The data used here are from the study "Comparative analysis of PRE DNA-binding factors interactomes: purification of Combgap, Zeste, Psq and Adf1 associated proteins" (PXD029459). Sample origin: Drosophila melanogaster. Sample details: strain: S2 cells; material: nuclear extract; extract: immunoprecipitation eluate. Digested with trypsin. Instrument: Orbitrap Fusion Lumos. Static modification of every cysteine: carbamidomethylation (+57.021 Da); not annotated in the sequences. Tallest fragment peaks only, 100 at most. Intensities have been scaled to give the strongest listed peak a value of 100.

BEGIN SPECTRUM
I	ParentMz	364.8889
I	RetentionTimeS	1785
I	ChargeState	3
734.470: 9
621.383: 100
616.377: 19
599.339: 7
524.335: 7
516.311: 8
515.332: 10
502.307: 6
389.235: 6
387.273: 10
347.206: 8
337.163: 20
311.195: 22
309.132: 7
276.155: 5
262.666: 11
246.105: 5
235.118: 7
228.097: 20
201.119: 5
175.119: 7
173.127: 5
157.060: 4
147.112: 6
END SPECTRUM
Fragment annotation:
173.13  a2
175.12  y1
235.12  internal PH
262.67  y4++
311.20  y5++
387.27  y3
524.34  y4
621.38  y5
734.47  y6
Ranked matches:
- ISSALPHVIR (99%)
Modified residues: none; Molecular formula: C49H85N15O13; Error: -0.2 ppm; Explained intensity: 57%; Bond coverage: 5 of 9; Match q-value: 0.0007; From protein: Cysteine desulfurase, mitochondrial (Nfs1, Q9VKD3); Location: 338-347; Protein's organism: Drosophila melanogaster; Neutral mass: 1091.645 Da